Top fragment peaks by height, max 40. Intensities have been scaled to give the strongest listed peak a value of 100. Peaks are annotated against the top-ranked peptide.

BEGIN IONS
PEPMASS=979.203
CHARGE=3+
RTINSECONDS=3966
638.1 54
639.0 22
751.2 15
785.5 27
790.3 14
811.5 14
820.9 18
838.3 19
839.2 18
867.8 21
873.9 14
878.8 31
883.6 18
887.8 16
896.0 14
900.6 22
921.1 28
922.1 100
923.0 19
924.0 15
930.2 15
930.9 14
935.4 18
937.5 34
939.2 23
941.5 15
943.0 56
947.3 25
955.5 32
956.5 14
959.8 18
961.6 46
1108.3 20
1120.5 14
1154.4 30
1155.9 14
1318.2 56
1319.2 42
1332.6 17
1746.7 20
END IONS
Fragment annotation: y8 (790.3), b27^3+ (873.9), b18-H2O^2+ (878.8), b18^2+ (887.8), b19^2+ (937.5), y24^2+ (1108.3), y14 (1332.6)
Sequence: KNMLFSGTNIAAGKAVGIVATTGVSTEIGK [about even]
Neutral mass: 2934.587 Da

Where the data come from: For digestion, trypsin was used. The experiment used CID for fragmentation. Expect fragment mass errors of up to 0.5 m/z.